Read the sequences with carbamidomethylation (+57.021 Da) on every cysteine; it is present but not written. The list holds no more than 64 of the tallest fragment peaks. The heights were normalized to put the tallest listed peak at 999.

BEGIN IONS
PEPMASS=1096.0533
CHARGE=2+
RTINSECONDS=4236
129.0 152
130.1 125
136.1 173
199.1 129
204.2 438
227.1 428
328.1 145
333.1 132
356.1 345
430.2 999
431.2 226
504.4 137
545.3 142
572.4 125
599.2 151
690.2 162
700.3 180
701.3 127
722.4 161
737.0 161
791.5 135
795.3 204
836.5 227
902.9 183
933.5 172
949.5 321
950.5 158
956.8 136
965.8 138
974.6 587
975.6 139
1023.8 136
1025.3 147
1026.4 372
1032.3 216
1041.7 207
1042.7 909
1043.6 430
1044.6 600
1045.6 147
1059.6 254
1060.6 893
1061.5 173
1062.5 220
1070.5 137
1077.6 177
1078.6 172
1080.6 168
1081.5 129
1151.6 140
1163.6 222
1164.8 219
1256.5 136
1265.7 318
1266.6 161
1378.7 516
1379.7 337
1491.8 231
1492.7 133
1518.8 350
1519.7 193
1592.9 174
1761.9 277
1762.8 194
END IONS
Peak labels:
129.0  b(2)
204.2  y(2)
333.1  y(3)
430.2  y(4)
431.2  y(4) 13C
545.3  y(5)
599.2  b(6)
690.2  y(12)^2+
700.3  b(7)
791.5  y(7)
795.3  b(8)-18
933.5  y(8)
974.6  y(17)^2+
1032.3  y(18)^2+
1062.5  y(9)-18
1080.6  y(9)
1081.5  y(9) 13C
1151.6  y(10)
1265.7  y(11)
1266.6  y(11) 13C
1378.7  y(12)
1379.7  y(12) 13C
1491.8  y(13)
1492.7  y(13) 13C
1592.9  y(14)
1761.9  b(16)
1762.8  b(16) 13C
Best hit: GADPEETILNAFK[+14.0157]VFDPEGK (confidence 0.90)
Chemical formula: C99H151N23O33 | Monoisotopic mass: 2190.0845 Da | Precursor mass error: +3.5 ppm | Explained intensity: 43% | Protein's organism: Homo sapiens | Precursor neutral mass: 2190.092 Da

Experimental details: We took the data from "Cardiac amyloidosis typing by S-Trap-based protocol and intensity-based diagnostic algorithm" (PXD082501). Sample origin: Homo sapiens. Sample conditions: material: endomyocardial biopsy, amyloid-rich microdissected area; clinical group: cardiac amyloidosis; extract: S-Trap tryptic digest. enzyme=trypsin. The peptide ions were fragmented by HCD; the mass spectrometer was Orbitrap Fusion. MS2 resolution: low (0.5 m/z tolerance).